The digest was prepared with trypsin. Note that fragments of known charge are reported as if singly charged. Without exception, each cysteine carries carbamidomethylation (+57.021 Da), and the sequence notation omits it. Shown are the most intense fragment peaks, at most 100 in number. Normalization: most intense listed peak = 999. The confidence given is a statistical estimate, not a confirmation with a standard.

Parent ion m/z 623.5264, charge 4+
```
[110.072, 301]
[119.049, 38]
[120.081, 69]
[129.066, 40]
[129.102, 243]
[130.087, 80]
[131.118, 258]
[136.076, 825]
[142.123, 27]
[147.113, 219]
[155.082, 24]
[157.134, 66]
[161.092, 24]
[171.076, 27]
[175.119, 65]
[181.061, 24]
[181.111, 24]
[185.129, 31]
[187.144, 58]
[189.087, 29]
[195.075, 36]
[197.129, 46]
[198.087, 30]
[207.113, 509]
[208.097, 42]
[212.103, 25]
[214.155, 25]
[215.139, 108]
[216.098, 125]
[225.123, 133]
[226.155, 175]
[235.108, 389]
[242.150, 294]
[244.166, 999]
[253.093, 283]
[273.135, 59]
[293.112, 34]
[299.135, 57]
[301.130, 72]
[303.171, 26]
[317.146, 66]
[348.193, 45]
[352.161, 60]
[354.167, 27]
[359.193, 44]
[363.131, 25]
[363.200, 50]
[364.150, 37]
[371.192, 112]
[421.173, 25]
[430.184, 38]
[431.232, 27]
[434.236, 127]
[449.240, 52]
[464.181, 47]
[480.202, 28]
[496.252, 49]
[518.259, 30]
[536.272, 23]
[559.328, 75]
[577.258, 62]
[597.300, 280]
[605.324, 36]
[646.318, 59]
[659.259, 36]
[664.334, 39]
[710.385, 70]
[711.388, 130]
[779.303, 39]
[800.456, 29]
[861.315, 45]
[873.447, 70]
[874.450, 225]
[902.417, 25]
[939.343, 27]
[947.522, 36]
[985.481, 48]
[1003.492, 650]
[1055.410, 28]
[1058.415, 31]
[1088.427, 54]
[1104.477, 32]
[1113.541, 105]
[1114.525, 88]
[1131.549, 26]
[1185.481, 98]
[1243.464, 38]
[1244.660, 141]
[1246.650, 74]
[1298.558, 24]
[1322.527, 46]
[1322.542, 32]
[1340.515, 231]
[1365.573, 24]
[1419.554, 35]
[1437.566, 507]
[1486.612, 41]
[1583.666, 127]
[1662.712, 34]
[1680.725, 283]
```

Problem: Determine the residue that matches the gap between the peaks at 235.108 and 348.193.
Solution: The gap amounts to 113.085; the matching residue is leucine or isoleucine (L/I) at residue mass 113.084.

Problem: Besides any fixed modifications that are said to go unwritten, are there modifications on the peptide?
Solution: Yes: oxidation on M7.

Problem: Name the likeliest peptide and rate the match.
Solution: YAITSQM(+15.99)PPGMGHSDCFVHDPK (firm, 98%)

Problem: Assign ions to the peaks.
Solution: 110.07 (imm(H)) | 120.08 (imm(F)) | 129.10 (y1-18) | 130.09 (y1-17) | 136.08 (imm(Y)) | 147.11 (y1) | 207.11 (a2) | 226.16 (y2-18) | 235.11 (b2) | 244.17 (y2) | 299.14 (internal TSQ-18) | 317.15 (internal TSQ) | 348.19 (b3) | 352.16 (internal VHD) | 359.19 (y3) | 363.13 (internal SQM(+15.99)) | 431.23 (b4-18) | 449.24 (b4) | 464.18 (internal TSQM(+15.99)) | 480.20 (internal PGMGH) | 496.25 (y4) | 518.26 (b5-18) | 536.27 (b5) | 577.26 (internal PPGMGH) | 646.32 (b6-18) | 664.33 (b6) | 902.42 (y7) | 1104.48 (y9) | 1298.56 (y11) | 1486.61 (y13) | 1583.67 (y14) | 1662.71 (y15-18) | 1680.73 (y15)

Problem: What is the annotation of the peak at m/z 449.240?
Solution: m/z 449.240 is assigned as b4, that is, the first 4 residues (YAIT), charge 1+.